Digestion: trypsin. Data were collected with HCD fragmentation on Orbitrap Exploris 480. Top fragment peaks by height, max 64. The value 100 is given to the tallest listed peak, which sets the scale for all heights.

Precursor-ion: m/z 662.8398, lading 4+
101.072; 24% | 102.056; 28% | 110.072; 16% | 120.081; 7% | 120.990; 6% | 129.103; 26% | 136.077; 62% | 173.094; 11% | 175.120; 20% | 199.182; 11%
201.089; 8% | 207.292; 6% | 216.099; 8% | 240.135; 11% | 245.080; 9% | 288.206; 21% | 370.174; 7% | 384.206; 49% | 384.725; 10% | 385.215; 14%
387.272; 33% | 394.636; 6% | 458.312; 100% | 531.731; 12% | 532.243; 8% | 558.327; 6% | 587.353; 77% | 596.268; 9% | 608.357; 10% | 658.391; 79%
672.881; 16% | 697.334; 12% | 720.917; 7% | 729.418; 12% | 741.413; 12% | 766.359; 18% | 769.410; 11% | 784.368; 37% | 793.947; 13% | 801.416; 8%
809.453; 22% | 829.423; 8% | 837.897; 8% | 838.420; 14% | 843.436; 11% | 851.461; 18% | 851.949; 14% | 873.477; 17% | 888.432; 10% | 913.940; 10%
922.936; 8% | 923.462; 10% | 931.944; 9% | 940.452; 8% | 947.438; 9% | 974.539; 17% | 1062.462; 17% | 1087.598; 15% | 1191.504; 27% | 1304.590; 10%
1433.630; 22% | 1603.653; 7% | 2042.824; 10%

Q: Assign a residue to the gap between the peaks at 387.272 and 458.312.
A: Taking the difference yields 71.040, in agreement with alanine (A), residue mass 71.037.

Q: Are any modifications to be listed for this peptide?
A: No, nothing to report.

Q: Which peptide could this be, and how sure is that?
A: {"FVHPDTSYDELEKLTSQAEAVLR": "99%"}

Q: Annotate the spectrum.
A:
Q immonium	101.072
E immonium	102.056
H immonium	110.072
F immonium	120.081
Y immonium	136.077
int. AE-CO	173.094
y1	175.120
int. AE	201.089
int. SQ	216.099
int. DE	245.080
y2	288.206
b3	384.206
y7-H2O^2+	384.725
y7-NH3^2+	385.215
y3	387.272
y4	458.312
b9^2+	531.731
y5	587.353
y11^2+	608.357
y6	658.391
y12^2+	672.881
b6	697.334
y13-NH3^2+	720.917
y13^2+	729.418
b7-H2O	766.359
b7	784.368
y14^2+	793.947
y21^3+	801.416
b14^2+	837.897
y15^2+	851.461
y8	873.477
b15^2+	888.432
b16-H2O^2+	922.936
b16^2+	931.944
b8	947.438
y9	974.539
b9	1062.462
b10	1191.504
b11	1304.590
b12	1433.630

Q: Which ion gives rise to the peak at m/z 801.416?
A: m/z 801.416: y21^3+, the last 21 residues (HPDTSYDELEKLTSQAEAVLR), charge 3+.